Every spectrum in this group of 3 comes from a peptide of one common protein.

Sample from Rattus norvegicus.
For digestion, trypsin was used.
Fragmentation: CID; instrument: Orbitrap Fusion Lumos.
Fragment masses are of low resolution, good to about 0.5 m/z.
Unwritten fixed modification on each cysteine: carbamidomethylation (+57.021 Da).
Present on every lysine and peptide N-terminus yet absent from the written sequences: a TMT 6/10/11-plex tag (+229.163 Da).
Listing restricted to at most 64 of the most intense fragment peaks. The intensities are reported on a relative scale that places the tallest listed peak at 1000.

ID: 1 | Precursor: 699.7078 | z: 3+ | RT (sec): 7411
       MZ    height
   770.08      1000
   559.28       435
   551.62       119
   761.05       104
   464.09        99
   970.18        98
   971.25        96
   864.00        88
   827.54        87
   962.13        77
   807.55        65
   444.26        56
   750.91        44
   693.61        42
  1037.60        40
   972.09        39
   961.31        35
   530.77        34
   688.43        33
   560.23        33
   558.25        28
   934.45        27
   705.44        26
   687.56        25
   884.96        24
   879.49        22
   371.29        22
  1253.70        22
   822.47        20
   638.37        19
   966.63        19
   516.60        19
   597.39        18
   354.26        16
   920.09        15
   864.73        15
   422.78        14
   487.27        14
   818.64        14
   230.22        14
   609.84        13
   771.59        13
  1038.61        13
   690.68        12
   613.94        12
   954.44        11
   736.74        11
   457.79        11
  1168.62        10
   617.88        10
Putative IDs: {"VDDERSEASGPQLLPVR": "firm, 99%"}
Peak assignments: 371.29 [y3+], 444.26 [b2+], 530.77 [b7++], 559.28 [b3+], 560.23 [b3+ isotope], 688.43 [b4+], 705.44 [y13++], 750.91 [b12++], 761.05 [y14-H2O++], 770.08 [y14++], 807.55 [b13++], 827.54 [y15++], 864.00 [b14++], 879.49 [y8+], 884.96 [y16++], 962.13 [b16++], 1037.60 [y10+], 1038.61 [y10+ isotope], 1253.70 [y12+]

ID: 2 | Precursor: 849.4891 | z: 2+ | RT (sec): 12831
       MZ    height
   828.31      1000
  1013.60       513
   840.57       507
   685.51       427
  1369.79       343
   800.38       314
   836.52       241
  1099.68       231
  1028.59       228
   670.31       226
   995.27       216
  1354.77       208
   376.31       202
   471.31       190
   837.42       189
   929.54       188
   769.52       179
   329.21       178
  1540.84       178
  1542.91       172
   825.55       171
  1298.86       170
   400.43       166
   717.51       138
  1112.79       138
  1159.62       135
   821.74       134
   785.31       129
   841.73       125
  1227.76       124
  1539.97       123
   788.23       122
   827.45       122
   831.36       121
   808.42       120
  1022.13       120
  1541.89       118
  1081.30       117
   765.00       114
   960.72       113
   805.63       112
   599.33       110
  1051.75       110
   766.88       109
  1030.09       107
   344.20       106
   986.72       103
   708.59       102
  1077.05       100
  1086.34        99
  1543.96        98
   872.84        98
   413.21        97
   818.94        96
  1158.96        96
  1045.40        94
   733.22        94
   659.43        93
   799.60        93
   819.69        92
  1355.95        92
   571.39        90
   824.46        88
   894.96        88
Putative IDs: {"VAAQAVEDVLNIAR": "firm, 99%"}
Peak assignments: 329.21 [b1+], 400.43 [b2+], 471.31 [b3+], 571.39 [a4+], 599.33 [b4+], 670.31 [b5+], 685.51 [y6+], 769.52 [b6+], 800.38 [y7+], 840.57 [precursor-H2O++], 929.54 [y8+], 1013.60 [b8+], 1028.59 [y9+], 1099.68 [y10+], 1112.79 [b9+], 1227.76 [y11+], 1298.86 [y12+], 1369.79 [y13+]

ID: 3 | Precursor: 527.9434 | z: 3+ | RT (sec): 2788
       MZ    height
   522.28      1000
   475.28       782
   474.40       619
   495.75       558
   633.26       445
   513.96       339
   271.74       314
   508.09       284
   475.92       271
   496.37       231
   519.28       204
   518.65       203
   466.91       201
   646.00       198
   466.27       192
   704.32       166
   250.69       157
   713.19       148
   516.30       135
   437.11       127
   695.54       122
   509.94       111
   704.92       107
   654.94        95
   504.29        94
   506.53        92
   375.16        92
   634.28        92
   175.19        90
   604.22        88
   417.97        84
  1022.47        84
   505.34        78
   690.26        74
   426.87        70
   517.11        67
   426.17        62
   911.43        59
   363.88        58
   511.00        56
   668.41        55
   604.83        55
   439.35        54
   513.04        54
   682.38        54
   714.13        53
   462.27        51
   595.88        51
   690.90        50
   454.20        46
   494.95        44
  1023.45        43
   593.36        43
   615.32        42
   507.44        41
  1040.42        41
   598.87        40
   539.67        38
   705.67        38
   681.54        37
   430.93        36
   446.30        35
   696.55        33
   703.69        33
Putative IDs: {"RREYDEETVR": "firm, 99%"}
Peak assignments: 175.19 [y1+], 271.74 [b2++], 375.16 [y3+], 417.97 [b4++], 437.11 [b8+++], 466.27 [b5-H2O++], 475.28 [b5++], 504.29 [y4+], 522.28 [precursor-H2O+++], 598.87 [y9++], 604.22 [b7++], 615.32 [y5-H2O+], 633.26 [y5+], 634.28 [y5+ isotope], 646.00 [b8-H2O++], 654.94 [b8++], 695.54 [b9-H2O++], 704.32 [b9++], 911.43 [y7+], 1022.47 [y8-H2O+], 1040.42 [y8+]

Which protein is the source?
NAD kinase 2, mitochondrial (Nadk2, Q1HCL7).

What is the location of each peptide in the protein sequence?
RREYDEETVR (124-133), VDDERSEASGPQLLPVR (240-256), VAAQAVEDVLNIAR (309-322).

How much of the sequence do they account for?
10% of the protein: 41 of 425 residues.